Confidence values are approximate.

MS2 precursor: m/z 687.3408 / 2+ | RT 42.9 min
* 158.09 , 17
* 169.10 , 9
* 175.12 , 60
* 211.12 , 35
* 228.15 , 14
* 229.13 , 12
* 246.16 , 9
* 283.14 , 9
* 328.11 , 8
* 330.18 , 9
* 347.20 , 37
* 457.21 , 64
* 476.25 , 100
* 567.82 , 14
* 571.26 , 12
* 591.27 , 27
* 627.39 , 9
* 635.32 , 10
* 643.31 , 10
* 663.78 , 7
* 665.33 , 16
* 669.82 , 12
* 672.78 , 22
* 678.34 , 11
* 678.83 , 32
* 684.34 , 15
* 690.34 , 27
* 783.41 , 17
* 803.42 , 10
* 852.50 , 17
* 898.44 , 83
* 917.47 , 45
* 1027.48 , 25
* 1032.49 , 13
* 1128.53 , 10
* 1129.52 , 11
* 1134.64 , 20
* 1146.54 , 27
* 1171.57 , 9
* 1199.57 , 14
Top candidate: ARNDNLVDETAR
Assignment confidence: 99%
PTMs: none; Calculated monoisotopic mass: 1372.6695 Da; Intensity explained: 83%; Cleavages seen: 10 of 11; Protein: 3,4-dihydroxy-2-butanone 4-phosphate synthase (ribB, Q5LSK6); Measured neutral mass: 1372.667 Da
Fragment ions: y1+ at 175.12; y2+ at 246.16; y3+ at 347.20; y4+ at 476.25; y5+ at 591.27; y6+ at 690.34; y7+ at 803.42; y8+ at 917.47; y9+ at 1032.49; y10+ at 1146.54; b2+ at 228.15; b4+ at 457.21; b5+ at 571.26; b6+ at 684.34; b7+ at 783.41; b8+ at 898.44; b9+ at 1027.48; b10+ at 1128.53; b11+ at 1199.57; y1-NH3+ at 158.09; y2-NH3+ at 229.13; y3-NH3+ at 330.18; y10-NH3+ at 1129.52; y11-NH3++ at 643.31; b2-NH3+ at 211.12; a11+ at 1171.57; parent-H2O++ at 678.34; parent-NH3++ at 678.83

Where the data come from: Organisms in this study: Alteromonas macleodii and Ruegeria pomeroyi DSS-3. The digest was prepared with trypsin. These spectra were measured on Orbitrap Fusion.